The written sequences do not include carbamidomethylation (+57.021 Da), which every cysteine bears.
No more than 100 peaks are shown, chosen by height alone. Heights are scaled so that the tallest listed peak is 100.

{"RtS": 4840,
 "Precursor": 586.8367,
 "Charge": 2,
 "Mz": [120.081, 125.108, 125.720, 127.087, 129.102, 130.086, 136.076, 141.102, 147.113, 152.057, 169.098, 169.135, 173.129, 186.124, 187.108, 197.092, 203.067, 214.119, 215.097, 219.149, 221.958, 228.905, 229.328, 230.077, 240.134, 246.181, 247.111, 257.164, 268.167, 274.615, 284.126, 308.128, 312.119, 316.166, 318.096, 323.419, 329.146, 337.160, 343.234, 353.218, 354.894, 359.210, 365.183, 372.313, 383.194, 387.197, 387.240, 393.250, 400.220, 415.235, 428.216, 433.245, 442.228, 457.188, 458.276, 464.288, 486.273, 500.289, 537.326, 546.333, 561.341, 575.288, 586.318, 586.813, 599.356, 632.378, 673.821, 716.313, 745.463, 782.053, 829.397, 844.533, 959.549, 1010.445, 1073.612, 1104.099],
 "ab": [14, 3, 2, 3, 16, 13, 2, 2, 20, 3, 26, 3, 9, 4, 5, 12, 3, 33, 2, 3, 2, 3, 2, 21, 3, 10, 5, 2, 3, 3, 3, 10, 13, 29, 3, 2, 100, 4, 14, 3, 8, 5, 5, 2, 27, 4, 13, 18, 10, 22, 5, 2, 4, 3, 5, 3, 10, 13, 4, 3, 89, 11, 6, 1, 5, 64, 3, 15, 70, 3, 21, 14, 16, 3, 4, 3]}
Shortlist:
#1 VNDVIAPAFVK - very high, 99%
Modifications: none | Elemental formula: C55H89N13O15 | Calculated monoisotopic mass: 1171.6601 Da | Matched intensity: 68% | Cleavages seen: 9 of 10 | Protein's organism: Saccharomyces cerevisiae | Precursor neutral mass: 1171.659 Da | Residues whose order the peaks leave open: V1-N2
Peak labels: 147.113 -> y1 +K, 246.181 -> y2 +V, 393.250 -> y3 +F, 464.288 -> y4 +A, 561.341 -> y5 +P, 632.378 -> y6 +A, 745.463 -> y7 +I, 844.533 -> y8 +V, 214.119 -> b2 +VN, 329.146 -> b3 +D, 428.216 -> b4 +V, 129.102 -> y1-H2O, 130.086 -> y1-NH3, 197.092 -> b2-NH3, 312.119 -> b3-NH3, 186.124 -> a2, 400.220 -> a4, 141.102 -> internal AP-CO, 169.098 -> internal AP, 230.077 -> internal ND, 240.134 -> internal APA, 316.166 -> internal PAF, 353.218 -> internal IAPA, 415.235 -> internal PAFV, 442.228 -> internal NDVI, 120.081 -> immonium F

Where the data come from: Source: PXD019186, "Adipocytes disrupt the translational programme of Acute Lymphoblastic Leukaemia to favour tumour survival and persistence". Taxon: Homo sapiens. Sample conditions: strain: Nalm-6; material: leukaemia cells isolated from co-culture; health: acute lymphoblastic leukaemia; medium: RPMI 1640 with 10% FBS; extract: phosphopeptides (TiO2 enrichment). Peptides were generated by digestion with trypsin. Mass spectrometer: Q Exactive.